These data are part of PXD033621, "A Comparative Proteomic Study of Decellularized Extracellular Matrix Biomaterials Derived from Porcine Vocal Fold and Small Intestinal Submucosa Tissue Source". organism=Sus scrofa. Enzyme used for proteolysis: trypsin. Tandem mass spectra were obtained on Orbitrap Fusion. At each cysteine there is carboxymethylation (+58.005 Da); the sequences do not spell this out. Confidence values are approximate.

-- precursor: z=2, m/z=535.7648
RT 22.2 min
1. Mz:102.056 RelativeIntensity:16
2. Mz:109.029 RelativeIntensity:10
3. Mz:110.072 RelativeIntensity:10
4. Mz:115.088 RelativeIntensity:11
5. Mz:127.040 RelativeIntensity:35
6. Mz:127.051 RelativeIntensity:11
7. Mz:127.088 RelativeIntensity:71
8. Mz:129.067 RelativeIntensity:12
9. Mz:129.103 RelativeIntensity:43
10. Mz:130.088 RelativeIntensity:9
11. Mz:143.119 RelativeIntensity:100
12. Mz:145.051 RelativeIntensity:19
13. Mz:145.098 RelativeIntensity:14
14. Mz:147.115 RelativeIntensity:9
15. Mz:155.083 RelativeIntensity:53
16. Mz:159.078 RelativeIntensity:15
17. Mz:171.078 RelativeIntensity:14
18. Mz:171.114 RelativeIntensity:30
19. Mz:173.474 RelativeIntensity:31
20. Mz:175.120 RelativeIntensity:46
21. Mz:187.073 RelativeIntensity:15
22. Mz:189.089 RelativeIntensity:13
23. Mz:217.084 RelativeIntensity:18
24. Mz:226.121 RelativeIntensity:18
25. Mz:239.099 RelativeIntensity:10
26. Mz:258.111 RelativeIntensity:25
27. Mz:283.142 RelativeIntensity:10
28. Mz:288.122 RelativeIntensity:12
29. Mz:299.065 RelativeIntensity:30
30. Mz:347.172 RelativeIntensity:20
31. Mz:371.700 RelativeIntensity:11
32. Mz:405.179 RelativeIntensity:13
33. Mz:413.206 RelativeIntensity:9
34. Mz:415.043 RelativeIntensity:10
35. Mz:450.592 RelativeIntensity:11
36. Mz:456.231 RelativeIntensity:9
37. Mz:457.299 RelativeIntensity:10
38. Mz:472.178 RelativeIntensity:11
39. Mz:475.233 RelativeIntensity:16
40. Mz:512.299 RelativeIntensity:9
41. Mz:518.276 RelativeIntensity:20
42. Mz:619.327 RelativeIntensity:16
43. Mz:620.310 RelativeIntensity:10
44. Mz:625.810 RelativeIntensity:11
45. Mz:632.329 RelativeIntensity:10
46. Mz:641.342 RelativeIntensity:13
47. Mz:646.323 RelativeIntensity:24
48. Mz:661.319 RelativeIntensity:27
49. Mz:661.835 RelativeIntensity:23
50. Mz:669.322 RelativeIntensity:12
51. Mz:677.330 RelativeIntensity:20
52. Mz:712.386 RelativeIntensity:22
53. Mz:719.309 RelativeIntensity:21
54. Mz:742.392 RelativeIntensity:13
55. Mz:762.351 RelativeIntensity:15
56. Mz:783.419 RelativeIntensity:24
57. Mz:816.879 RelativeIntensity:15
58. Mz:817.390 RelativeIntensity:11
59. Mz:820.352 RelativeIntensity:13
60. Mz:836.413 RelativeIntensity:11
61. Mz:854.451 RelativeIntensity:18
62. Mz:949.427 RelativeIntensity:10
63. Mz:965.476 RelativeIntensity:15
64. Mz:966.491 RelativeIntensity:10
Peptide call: SEAAAESHLR
Estimated probability: 0.99
Modifications: none | Molecular formula: C43H71N15O17 | Theoretical neutral mass: 1069.5152 Da | Intensity explained: 17% | Precursor neutral mass: 1069.515 Da
Assigned peaks: y(1)+ 175.120 | y(7)+ 783.419 | y(6)+ 712.386 | b(2)+ 217.084 | y(8)+ 854.451 | immonium E 102.056 | a(2)+ 189.089 | y(5)+ 641.342 | b(3)+ 288.122 | immonium H 110.072 | y(4)+ 512.299